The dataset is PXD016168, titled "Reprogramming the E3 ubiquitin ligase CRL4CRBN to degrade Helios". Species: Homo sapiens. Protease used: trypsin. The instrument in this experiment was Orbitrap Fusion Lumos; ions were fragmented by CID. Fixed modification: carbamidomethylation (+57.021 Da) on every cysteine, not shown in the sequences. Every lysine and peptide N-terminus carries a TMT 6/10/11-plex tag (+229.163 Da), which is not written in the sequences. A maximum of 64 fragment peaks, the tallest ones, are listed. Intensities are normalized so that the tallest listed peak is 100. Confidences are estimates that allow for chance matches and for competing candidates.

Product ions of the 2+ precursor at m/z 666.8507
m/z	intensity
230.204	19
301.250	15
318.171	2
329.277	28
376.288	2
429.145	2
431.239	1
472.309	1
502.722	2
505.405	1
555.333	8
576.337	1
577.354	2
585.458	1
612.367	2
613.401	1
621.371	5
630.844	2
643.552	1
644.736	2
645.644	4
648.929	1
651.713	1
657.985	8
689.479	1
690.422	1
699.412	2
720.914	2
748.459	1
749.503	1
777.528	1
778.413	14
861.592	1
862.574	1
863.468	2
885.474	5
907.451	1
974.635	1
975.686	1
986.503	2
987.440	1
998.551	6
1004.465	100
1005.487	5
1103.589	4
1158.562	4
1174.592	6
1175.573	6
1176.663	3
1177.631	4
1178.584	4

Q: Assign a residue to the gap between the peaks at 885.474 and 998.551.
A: With a residue mass of 113.084, leucine or isoleucine (L/I) matches the gap of 113.077.

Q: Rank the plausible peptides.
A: {"VPEGSWLCR": 0.99}

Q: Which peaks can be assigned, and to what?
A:
m/z 301.250: a1
m/z 502.722: y8(2+)
m/z 555.333: b3
m/z 612.367: b4
m/z 699.412: b5
m/z 885.474: b6
m/z 987.440: y8-NH3
m/z 998.551: b7
m/z 1004.465: y8
m/z 1158.562: b8

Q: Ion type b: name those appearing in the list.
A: b3, b4, b5, b6, b7 and b8.